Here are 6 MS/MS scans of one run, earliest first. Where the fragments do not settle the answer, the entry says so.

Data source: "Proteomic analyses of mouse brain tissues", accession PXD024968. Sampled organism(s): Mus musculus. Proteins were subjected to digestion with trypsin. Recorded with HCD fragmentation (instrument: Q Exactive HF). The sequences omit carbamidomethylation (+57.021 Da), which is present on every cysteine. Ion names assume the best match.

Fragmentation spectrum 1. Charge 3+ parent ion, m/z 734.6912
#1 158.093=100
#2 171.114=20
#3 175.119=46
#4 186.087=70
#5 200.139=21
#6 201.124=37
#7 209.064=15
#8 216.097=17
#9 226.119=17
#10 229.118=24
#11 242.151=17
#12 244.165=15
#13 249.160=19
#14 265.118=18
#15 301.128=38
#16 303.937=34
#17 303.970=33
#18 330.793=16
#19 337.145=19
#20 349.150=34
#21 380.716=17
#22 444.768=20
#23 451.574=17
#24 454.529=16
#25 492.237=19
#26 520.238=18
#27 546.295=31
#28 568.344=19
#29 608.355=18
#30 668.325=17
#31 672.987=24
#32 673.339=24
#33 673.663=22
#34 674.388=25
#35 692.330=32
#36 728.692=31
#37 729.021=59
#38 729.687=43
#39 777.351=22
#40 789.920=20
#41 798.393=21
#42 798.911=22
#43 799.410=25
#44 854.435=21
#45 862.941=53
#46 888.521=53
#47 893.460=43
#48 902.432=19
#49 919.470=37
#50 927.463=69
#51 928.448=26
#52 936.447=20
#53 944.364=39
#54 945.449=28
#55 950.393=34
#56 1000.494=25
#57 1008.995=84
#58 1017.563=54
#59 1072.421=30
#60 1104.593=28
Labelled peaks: 546.30 [y_4], 674.39 [y_5 +K], 888.52 [y_7 +TL], 444.77 [y_7++], 1017.56 [y_8 +E], 862.94 [y_14++], 927.46 [y_15++ +E], 1009.00 [y_16++ +Y], 186.09 [b_2 +NA], 349.15 [b_3 +Y], 944.36 [b_8], 1072.42 [b_9 +Q], 854.44 [y_14-NH3++], 1000.49 [y_16-NH3++], 158.09 [a_2], 728.69 [p-H2O+++], 729.02 [p-NH3+++], 201.12 [internal SL], 229.12 [internal LD], 242.15 [internal QL]
Putative peptide: NAYEESLDQLETLKRENK, carrying a sodium ion in place of a proton (+21.982 Da) at an undetermined site
Reliability: 90%

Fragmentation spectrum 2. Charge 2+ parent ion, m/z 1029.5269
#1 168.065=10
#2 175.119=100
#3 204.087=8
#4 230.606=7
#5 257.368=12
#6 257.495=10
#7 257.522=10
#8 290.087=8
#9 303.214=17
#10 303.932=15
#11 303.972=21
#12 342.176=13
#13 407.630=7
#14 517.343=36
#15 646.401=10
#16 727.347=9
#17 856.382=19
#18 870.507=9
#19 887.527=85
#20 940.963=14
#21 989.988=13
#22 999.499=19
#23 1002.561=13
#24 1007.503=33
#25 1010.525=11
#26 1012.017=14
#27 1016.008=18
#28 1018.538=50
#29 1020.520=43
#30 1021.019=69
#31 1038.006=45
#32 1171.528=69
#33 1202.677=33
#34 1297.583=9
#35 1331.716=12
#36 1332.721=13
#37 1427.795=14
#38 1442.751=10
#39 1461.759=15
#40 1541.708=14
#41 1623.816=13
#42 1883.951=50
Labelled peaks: 175.12 [y_1 +R], 303.21 [y_2 +K], 517.34 [y_4 +TL], 887.53 [y_7 +QLE], 1002.56 [y_8 +D], 1202.68 [y_10 +SL], 1331.72 [y_11 +E], 727.35 [b_6], 856.38 [b_7 +E], 1171.53 [b_10 +SLD], 1541.71 [b_13 +QLE], 1883.95 [b_16 +TLK], 870.51 [y_7-NH3], 1020.52 [p-H2O++], 1021.02 [p-NH3++], 1332.72 [y_11 iso1]
Putative peptide: VKNAYEESLDQLETLKR plus a sodium ion in place of a proton (+21.982 Da), site not determined
Reliability: 90%
Source protein: Myosin-4 (Myh4, Q5SX39)
Taxon: Mus musculus

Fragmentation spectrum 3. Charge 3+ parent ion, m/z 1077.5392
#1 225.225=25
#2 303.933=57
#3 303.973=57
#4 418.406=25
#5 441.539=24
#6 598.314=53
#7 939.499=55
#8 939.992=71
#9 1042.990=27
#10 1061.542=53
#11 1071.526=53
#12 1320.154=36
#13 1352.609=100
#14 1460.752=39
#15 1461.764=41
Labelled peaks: 1352.61 [y_13], 598.31 [b_11++], 939.50 [b_18++], 1461.76 [b_14-H2O], 1071.53 [p-NH3+++]
Putative peptide: KPRPTRAEGSDVANAVLDGADCIMLSGETAK isolated at M+1
Reliability: 40%
Competing matches: KPRPTRAEGSDVAN[Deamidated]AVLDGADCIMLSGETAK (confidence 20%)
The extra dalton could be deamidation or an isotope peak.

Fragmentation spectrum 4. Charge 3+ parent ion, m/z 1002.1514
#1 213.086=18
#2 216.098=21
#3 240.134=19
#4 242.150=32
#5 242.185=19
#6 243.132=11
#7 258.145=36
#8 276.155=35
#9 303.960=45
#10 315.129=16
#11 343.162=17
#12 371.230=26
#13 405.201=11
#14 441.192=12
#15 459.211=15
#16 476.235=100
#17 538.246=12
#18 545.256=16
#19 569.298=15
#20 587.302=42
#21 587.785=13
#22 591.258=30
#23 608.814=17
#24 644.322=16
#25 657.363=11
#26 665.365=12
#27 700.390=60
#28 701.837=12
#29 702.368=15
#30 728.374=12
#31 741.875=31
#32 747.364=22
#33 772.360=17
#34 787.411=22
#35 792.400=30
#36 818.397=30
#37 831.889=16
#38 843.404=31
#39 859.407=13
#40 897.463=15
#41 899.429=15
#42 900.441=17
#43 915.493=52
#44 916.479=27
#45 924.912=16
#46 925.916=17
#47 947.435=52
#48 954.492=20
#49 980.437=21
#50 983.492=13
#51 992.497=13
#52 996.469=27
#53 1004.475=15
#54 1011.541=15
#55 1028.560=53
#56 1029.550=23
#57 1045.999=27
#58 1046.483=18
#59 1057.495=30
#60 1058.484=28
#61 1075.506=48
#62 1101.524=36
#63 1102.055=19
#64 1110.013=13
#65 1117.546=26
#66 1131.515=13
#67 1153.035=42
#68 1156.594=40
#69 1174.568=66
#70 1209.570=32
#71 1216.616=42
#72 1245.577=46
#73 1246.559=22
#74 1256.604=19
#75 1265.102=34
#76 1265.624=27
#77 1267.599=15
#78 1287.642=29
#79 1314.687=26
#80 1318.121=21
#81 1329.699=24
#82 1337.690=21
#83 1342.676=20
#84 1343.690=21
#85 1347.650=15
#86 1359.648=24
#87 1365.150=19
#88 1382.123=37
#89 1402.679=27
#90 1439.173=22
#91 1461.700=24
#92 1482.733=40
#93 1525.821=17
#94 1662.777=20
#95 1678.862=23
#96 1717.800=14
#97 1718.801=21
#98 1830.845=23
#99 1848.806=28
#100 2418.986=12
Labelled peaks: 276.16 [y_2 +EK], 405.20 [y_3 +E], 476.24 [y_4 +A], 591.26 [y_5 +N[Deamidated]], 747.36 [y_6 +R], 818.40 [y_7 +A], 947.44 [y_8 +E], 1075.51 [y_9 +Q], 538.25 [y_9++], 1174.57 [y_10 +V], 587.79 [y_10++], 1287.64 [y_11 +I], 644.32 [y_11++], 1402.68 [y_12 +D], 701.84 [y_12++], 1662.78 [y_14 +ME], 831.89 [y_14++], 1848.81 [y_16 +GE], 924.91 [y_16++], 1153.04 [y_20++], 1209.57 [y_21++ +I], 1382.12 [y_24++ +ETD], 242.19 [b_2 +KL], 371.23 [b_3 +E], 587.30 [b_5 +TD], 700.39 [b_6 +I], 787.41 [b_7 +S], 915.49 [b_8 +Q], 1028.56 [b_9 +I], 1342.68 [b_12 +QGE], 1717.80 [b_15 +MED], 859.41 [b_15++], 1830.85 [b_16 +I], 1265.10 [b_22++], 1365.15 [b_24++ +AE], 258.15 [y_2-H2O], 459.21 [y_4-NH3], 1057.50 [y_9-H2O], 1058.48 [y_9-NH3], 980.44 [y_17-NH3++], 569.30 [b_5-H2O], 897.46 [b_8-H2O], 1011.54 [b_9-NH3], 728.37 [b_13-H2O++], 1256.60 [b_22-NH3++], 1314.69 [a_12], 996.47 [p-NH3+++], 216.10 [internal SQ], 242.15 [internal QI], 243.13 [internal LE], 315.13 [internal QGE], 1343.69 [b_12 iso1], 1718.80 [b_15 iso1]
Putative peptide: KLETDISQIQGEMEDIVQEARN[Deamidated]AEEK
Reliability: 99%
Explained intensity: 59%
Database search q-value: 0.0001

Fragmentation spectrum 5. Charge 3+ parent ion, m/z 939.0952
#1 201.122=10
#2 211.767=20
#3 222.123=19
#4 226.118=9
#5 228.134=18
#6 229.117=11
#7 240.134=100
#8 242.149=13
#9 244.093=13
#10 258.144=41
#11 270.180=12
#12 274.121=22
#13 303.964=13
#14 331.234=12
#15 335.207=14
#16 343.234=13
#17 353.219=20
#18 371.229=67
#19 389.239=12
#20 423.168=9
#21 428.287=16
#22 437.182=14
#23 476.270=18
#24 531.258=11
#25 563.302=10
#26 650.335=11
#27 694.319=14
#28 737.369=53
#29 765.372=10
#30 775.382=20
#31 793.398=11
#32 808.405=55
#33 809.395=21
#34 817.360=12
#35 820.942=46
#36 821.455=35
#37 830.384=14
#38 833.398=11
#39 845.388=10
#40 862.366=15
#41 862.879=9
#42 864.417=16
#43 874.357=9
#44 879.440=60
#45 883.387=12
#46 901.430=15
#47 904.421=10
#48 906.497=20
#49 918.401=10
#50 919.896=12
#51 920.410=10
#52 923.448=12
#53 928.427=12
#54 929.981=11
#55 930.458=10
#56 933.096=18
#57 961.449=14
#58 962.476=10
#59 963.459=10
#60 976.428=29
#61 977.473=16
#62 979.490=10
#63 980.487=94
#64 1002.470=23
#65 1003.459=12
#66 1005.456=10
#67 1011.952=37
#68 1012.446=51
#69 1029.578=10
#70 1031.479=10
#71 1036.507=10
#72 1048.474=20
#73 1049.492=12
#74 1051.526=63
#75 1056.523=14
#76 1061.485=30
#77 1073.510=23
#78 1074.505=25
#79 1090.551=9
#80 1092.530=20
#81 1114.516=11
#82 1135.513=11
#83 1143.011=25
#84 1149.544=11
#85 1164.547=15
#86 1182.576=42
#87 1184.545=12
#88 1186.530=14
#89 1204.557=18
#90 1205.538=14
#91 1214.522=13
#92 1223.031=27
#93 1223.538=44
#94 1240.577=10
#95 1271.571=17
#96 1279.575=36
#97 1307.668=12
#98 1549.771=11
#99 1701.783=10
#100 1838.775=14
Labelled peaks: 389.24 [y_3 +LEK], 476.27 [y_4 +S], 563.30 [y_5 +S], 650.34 [y_6 +S], 737.37 [y_7 +S], 808.41 [y_8 +A], 879.44 [y_9 +A], 980.49 [y_10 +T], 1051.53 [y_11 +A], 1182.58 [y_12 +M], 862.37 [y_16++], 1838.78 [y_17 +D], 919.90 [y_17++], 976.43 [y_18++ +L], 1011.95 [y_19++ +A], 1061.49 [y_20++ +V], 1143.01 [y_21++ +Y], 1223.03 [y_22++ +C], 1279.58 [y_23++ +L], 258.14 [b_2 +EK], 371.23 [b_3 +L], 531.26 [b_4 +C], 694.32 [b_5 +Y], 793.40 [b_6 +V], 864.42 [b_7 +A], 1092.53 [b_9 +LD], 817.36 [b_13++], 918.40 [b_15++ +MA], 962.48 [y_10-H2O], 963.46 [y_10-NH3], 1164.55 [y_12-H2O], 1214.52 [y_22-NH3++], 240.13 [b_2-H2O], 353.22 [b_3-H2O], 775.38 [b_6-H2O], 874.36 [b_14-NH3++], 343.23 [a_3], 933.10 [p-H2O+++], 201.12 [internal SL], 229.12 [internal LD], 244.09 [internal NE], 274.12 [internal LC], 423.17 [internal CYV], 437.18 [internal LCY], 1012.45 [y_19++ iso1], 1223.54 [y_22++ iso1]
Putative peptide: EKLCYVALDFENEMATAASSSSLEK, carrying a sodium ion in place of a proton (+21.982 Da) at an undetermined site
Reliability: 90%

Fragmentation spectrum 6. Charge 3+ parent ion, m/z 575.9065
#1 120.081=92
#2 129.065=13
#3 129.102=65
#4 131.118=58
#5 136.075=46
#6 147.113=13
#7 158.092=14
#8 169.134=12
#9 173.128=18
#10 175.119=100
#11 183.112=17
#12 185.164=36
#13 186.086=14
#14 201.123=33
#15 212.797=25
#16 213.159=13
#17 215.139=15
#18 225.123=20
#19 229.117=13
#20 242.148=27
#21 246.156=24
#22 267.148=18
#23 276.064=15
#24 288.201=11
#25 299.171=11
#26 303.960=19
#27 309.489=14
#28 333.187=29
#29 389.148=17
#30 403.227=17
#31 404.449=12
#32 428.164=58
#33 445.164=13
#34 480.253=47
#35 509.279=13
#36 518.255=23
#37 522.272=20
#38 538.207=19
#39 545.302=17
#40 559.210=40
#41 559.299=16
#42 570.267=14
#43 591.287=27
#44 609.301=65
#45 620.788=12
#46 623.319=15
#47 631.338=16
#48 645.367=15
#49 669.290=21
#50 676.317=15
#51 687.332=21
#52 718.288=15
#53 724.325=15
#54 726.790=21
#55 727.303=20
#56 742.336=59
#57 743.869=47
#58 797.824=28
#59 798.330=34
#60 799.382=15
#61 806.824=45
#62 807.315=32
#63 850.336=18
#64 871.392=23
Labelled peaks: 175.12 [y_1 +R], 246.16 [y_2 +A], 333.19 [y_3 +S], 480.25 [y_4 +F], 609.30 [y_5 +E], 724.33 [y_6 +D], 871.39 [y_7 +F], 669.29 [y_11++], 389.15 [b_3 +ICD], 158.09 [y_1-NH3], 591.29 [y_5-H2O], 718.29 [y_12-NH3++], 120.08 [imm. F]
Putative peptide: ICDLLSDFDEFSAR and a calcium ion in place of two protons (+37.947 Da), position not fixed by the fragments
Reliability: 90%
Source protein: Adenylosuccinate synthetase isozyme 1 (Adss1, P28650)
Taxon: Mus musculus